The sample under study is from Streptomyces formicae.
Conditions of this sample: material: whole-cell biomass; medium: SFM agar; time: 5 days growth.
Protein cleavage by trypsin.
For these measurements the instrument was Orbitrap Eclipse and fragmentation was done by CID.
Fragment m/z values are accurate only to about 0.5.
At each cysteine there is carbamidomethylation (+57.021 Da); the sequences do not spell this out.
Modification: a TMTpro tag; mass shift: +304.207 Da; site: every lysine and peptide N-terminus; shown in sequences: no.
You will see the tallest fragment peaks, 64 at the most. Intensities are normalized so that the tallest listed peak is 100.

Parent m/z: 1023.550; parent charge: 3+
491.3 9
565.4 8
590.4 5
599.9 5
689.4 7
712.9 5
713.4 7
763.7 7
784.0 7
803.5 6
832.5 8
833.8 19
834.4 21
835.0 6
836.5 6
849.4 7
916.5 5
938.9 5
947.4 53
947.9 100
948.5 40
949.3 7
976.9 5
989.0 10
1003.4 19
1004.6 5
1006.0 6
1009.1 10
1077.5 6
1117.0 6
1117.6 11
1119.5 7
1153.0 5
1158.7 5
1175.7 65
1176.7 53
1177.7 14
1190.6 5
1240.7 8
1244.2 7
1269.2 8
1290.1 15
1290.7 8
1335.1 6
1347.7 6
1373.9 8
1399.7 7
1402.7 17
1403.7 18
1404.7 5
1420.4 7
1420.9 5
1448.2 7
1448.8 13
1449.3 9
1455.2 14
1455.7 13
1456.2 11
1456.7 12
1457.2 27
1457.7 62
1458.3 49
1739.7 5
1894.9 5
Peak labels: none made
Match: unidentified